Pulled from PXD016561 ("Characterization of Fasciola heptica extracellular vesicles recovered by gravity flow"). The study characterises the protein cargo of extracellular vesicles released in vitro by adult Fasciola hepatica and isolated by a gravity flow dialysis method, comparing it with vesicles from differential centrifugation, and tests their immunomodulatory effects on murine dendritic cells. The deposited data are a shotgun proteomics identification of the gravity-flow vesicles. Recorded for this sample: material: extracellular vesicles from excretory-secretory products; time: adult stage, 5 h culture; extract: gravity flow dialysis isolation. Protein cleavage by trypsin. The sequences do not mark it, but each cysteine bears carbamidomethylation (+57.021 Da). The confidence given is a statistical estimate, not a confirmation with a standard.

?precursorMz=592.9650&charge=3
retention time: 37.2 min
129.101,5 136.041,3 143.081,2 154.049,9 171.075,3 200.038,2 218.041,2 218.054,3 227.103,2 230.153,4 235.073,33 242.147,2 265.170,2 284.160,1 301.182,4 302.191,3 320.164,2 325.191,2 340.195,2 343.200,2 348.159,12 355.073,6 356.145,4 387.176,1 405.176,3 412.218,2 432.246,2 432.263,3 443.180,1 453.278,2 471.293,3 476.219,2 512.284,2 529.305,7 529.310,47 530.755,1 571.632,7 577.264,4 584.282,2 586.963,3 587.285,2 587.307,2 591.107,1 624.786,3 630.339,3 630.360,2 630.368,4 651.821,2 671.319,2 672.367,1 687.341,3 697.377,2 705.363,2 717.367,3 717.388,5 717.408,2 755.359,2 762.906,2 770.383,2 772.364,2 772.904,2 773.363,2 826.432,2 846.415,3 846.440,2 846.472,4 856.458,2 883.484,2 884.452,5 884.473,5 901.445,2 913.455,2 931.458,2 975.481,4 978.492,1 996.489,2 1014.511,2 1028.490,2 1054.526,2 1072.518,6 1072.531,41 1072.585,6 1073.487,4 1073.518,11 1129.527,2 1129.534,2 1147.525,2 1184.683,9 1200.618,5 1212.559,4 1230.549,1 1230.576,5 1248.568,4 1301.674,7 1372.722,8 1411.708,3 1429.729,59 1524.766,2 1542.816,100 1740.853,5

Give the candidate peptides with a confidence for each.
#1 SM[+15.9949]LGATKPEESTPGSLR | 99%

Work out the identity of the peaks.
227.103,internal-PE
230.153,internal-TK
235.073,b2
284.160,b3-CH4SO
320.164,a3
343.200,internal-LGAT
348.159,b3
356.145,internal-PEE
387.176,b4-H2O
405.176,b4
412.218,b5-CH4SO
432.263,y4
443.180,internal-PEES
476.219,b5
512.284,y5-NH3
529.310,y5
530.755,b10++
571.632,parent-CH4SO+++
577.264,b6
586.963,parent-H2O+++
587.285,parent-NH3+++
624.786,b12++
630.360,y6
687.341,b7-H2O
705.363,b7
717.388,y7
762.906,y15-H2O++
846.440,y8
913.455,b9-H2O
931.458,b9
975.481,y9
1054.526,y10-H2O
1072.531,y10
1129.527,b11-H2O
1147.525,b11
1200.618,y11
1230.576,b12-H2O
1248.568,b12
1301.674,y12
1372.722,y13
1411.708,y14-H2O
1429.729,y14
1542.816,y15

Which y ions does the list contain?
y4, y5, y6, y7, y8, y9, y10, y11, y12, y13, y14 and y15.

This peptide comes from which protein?
Nucleoside diphosphate kinase (D915_008547, A0A2H1BY32), residues 89 to 105.

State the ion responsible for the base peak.
At m/z 1542.816: y15, corresponding to the last 15 residues (LGATKPEESTPGSLR), charge 1+.

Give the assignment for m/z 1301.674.
The ion at m/z 1301.674 is y12, corresponding to the last 12 residues (TKPEESTPGSLR), charge 1+.